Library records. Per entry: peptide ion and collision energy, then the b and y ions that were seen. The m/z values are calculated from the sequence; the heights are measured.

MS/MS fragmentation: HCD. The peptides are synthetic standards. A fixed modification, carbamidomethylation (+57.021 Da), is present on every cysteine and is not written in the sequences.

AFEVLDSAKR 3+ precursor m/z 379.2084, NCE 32
175.1190 66 y1+
219.1128 17 b2+
231.1452 16 y4++
288.6586 10 y5++
303.2139 9 y2+
345.2007 27 y6++
374.2510 12 y3+
394.7349 12 y7++
459.2562 7 y8++
461.2831 70 y4+
576.3100 100 y5+
689.3940 89 y6+
788.4625 17 y7+
917.5051 4 y8+

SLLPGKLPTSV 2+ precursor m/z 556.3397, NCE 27
118.0863 1 y1+
201.1234 59 b2+
205.1183 4 y2+
306.1660 1 y3+
314.2074 14 b3+
399.7396 65 y8++
403.2187 11 y4+
411.2602 1 b4+
456.2816 15 y9++
497.8002 1 b10++
516.3028 3 y5+
596.3766 1 b6+
644.3978 1 y6+
701.4192 6 y7+
709.4607 1 b7+
798.4720 100 y8+
907.5612 1 b9+
911.5560 6 y9+
994.5931 1 b10+

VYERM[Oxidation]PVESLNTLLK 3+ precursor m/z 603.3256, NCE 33
147.1128 32 y1+
187.1441 3 y3++
260.1969 28 y2+
263.1390 32 b2+
274.6450 2 b4++
348.1627 46 b5++
373.2809 15 y3+
392.1816 2 b3+
396.6891 16 b6++
446.2233 5 b7++
474.3286 17 y4+
510.7446 2 b8++
548.2827 14 b4+
554.2606 2 b9++
557.3293 3 y10++
588.3715 28 y5+
695.3181 67 b5+
701.4556 14 y6+
708.8976 9 y12++
773.4189 58 y13++
788.4876 54 y7+
854.9506 54 y14++
891.4393 7 b7+
917.5302 100 y8+
1020.4819 3 b8+
1107.5139 3 b9+
1113.6514 7 y10+

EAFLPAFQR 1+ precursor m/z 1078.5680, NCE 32
175.1190 83 y1+
201.0870 43 b2+
348.1554 100 b3+
450.2459 18 y3+
461.2395 36 b4+
618.3358 73 y5+
731.4199 21 y6+
949.5254 79 y8+

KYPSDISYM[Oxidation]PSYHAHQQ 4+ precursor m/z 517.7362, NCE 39
147.0764 38 y1+
195.1128 3 b3++
275.1350 17 y2+
292.1656 25 b2+
396.2003 3 b7++
412.1939 34 y3+
435.6963 7 y7++
483.2310 22 y4+
484.2227 40 y8++
557.7404 15 y9++
591.2773 100 b5+
620.2899 17 y5+
704.3614 11 b6+
783.3533 8 y6+
791.3934 4 b7+
840.3596 4 y14++
870.3853 15 y7+
967.4380 68 y8+

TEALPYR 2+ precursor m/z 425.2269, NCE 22
175.1190 2 y1+
231.0975 50 b2+
274.6632 1 y4++
302.1347 31 b3+
310.1818 1 y5++
338.1823 1 y2+
374.7030 1 y6++
415.2187 5 b4+
435.2350 47 y3+
548.3191 18 y4+
619.3562 100 y5+
748.3988 6 y6+

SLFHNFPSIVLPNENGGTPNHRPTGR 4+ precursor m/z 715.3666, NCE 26
175.1190 2 y1+
201.1234 2 b2+
243.1290 2 b4++
465.7271 1 b8++
522.2691 5 b9++
535.2610 44 y15+++
546.7865 1 y10++
571.8033 8 b10++
572.9557 6 y16+++
575.2972 4 y11++
599.2936 3 b5+
628.3453 2 b11++
632.3187 9 y12++
696.8400 7 y13++
746.3621 8 b6+
753.8615 9 y14++
802.3878 100 y15++
843.4148 2 b7+
858.9299 12 y16++
876.4420 2 b24+++
895.4491 1 b25+++
908.4641 4 y17++
930.4468 5 b8+
1008.5221 2 y19++
1043.5309 11 b9+
1142.5994 16 b10+
1255.6833 9 b11+

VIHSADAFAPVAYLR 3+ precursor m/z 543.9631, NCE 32
175.1190 17 y1+
288.2030 3 y2+
350.2187 7 b3+
359.7159 69 y6++
395.2345 10 y7++
421.2138 4 b8++
437.2507 4 b4+
451.2664 14 y3+
508.2878 3 b5+
522.3035 52 y4+
621.3719 31 y5+
623.3148 11 b6+
694.3519 53 b7+
718.4246 100 y6+
789.4617 8 y7+
841.4203 34 b8+
912.4574 16 b9+

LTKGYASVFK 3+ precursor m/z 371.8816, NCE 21
147.1128 6 y1+
197.1284 1 y3++
215.1390 3 b2+
240.6445 5 y4++
276.1630 3 y5++
282.1630 1 b5++
294.1812 19 y2+
317.6816 3 b6++
343.2340 1 b3+
357.6947 1 y6++
361.1976 1 b7++
393.2496 9 y3+
400.2554 1 b4+
450.2529 17 y8++
480.2816 31 y4+
484.2660 1 b9++
500.7767 100 y9++
551.3188 9 y5+
563.3188 5 b5+
634.3559 4 b6+
714.3821 2 y6+
721.3879 3 b7+
771.4036 30 y7+
820.4564 1 b8+
899.4985 1 y8+

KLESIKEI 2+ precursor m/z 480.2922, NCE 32
132.1019 42 y1+
242.1863 47 b2+
261.1445 15 y2+
286.1761 1 b5++
350.2236 3 b6++
371.2289 33 b3+
389.2395 84 y3+
414.7449 70 b7++
458.2609 49 b4+
502.3235 11 y4+
571.3450 100 b5+
589.3555 29 y5+
699.4399 48 b6+
718.3981 59 y6+
828.4825 20 b7+
831.4822 42 y7+

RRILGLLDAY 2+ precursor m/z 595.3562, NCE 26
182.0812 4 y1+
253.1183 1 y2+
313.2095 1 b2+
355.2452 1 b6++
368.1452 1 y3+
411.7873 2 b7++
426.2935 1 b3+
469.3007 100 b8++
504.8193 6 b9++
764.4189 1 y7+

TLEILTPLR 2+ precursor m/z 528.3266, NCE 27
175.1190 4 y1+
215.1390 87 b2+
288.2030 1 y2+
300.1974 2 y5++
344.1816 64 b3+
385.2558 36 y3+
421.2607 5 y7++
457.2657 26 b4+
477.8028 3 y8++
486.3035 60 y4+
570.3497 6 b5+
599.3875 79 y5+
671.3974 3 b6+
712.4716 53 y6+
841.5142 100 y7+

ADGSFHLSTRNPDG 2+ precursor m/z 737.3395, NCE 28
187.0713 5 b2+
244.0928 4 b3+
288.1190 31 y3+
331.1248 9 b4+
402.1619 6 y4+
478.1932 6 b5+
498.7465 51 y9++
536.7621 4 b10++
558.2631 9 y5+
572.2807 23 y10++
593.7836 26 b11++
615.2521 40 b6+
615.7968 7 y11++
642.3100 9 b12++
644.3074 95 y12++
659.3107 19 y6+
699.8235 59 b13++
701.8209 9 y13++
728.3362 94 b7+
746.3428 100 y7+
815.3682 9 b8+
859.4268 80 y8+
996.4857 41 y9+
1072.5171 8 b10+
1143.5542 10 y10+
1186.5599 17 b11+
1287.6077 3 y12+

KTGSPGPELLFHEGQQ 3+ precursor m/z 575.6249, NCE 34
147.0764 87 y1+
230.1499 5 b2+
313.1689 6 b7++
332.1565 3 y3+
374.2034 21 b4+
377.6901 12 b8++
434.2322 7 b9++
461.1991 7 y4+
471.2562 5 b5+
528.2776 100 b6+
598.2579 19 y5+
632.8379 13 b12++
697.3591 17 b13++
725.8699 18 b14++
745.3264 37 y6+
754.3730 93 b8+
789.8992 17 b15++
858.4105 29 y7+
867.4570 54 b9+
971.4945 10 y8+
980.5411 9 b10+
1100.5371 3 y9+
1127.6095 12 b11+